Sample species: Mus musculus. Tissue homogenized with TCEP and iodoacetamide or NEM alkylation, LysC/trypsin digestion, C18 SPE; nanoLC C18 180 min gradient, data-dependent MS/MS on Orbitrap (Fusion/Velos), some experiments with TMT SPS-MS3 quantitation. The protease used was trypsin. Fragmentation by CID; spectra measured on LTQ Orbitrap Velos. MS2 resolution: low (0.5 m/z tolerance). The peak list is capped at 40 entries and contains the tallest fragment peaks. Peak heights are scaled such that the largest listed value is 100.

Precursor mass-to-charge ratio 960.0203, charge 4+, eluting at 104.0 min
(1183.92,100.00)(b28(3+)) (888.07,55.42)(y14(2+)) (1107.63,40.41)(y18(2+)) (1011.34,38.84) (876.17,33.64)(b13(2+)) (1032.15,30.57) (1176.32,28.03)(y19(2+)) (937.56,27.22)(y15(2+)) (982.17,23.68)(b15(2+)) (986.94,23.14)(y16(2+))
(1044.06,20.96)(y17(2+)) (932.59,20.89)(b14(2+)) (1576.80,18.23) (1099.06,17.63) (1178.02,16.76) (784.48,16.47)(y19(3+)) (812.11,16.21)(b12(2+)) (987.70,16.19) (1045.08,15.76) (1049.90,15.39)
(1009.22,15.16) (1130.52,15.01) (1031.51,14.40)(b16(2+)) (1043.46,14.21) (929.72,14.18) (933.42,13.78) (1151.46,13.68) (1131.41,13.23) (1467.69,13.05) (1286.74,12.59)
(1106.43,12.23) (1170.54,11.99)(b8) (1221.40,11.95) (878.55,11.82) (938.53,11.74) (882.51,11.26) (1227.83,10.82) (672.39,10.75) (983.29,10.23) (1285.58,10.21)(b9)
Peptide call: (+229.16)-VLQQETEIDSIHQLVVGATENIK(+229.16)EGNEDIR as its M+1 isotope [0.90]
Mods: a TMT 6/10/11-plex tag on the N-terminus and a TMT 6/10/11-plex tag on K23; Matched intensity: 53%; Backbone bonds with an ion: 9 of 29; Protein: Syntaxin-18 (Stx18, Q8VDS8); Neutral mass: 3836.052 Da (M+1 peak); Order taken from the database: V1-I8, S10-I11, G17-D28, I29-R30